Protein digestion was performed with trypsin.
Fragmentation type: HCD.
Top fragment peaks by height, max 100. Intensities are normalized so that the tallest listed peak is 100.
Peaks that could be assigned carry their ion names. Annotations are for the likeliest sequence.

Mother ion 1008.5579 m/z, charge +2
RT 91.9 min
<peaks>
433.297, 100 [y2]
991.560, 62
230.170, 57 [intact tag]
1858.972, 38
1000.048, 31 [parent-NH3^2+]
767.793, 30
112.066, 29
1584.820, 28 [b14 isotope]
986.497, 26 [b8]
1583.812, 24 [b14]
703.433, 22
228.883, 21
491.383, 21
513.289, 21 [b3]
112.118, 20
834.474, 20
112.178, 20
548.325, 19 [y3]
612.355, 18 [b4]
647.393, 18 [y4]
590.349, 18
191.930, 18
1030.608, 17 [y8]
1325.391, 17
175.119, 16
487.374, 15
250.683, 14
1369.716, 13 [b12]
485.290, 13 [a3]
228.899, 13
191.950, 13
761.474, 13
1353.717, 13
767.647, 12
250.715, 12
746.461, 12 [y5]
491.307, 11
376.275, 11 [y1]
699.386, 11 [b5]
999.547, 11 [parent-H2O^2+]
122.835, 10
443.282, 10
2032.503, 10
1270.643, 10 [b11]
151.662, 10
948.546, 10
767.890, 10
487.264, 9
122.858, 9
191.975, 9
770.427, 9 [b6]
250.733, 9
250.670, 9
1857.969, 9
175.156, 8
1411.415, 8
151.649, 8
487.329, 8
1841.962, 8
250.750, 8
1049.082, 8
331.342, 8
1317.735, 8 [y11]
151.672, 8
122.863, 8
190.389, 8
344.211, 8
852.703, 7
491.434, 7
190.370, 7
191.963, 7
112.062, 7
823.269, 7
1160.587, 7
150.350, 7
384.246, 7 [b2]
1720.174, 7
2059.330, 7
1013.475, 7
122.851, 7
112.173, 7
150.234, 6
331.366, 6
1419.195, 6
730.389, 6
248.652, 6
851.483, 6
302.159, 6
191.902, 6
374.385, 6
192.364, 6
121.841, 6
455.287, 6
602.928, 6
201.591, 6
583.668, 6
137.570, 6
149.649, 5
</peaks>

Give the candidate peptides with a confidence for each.
(tmt)-PGEVSATDNGIVVDGK(tmt) (very strong)

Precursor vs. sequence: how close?
Calculated m/z 1008.5543 implies an error of +3.6 ppm.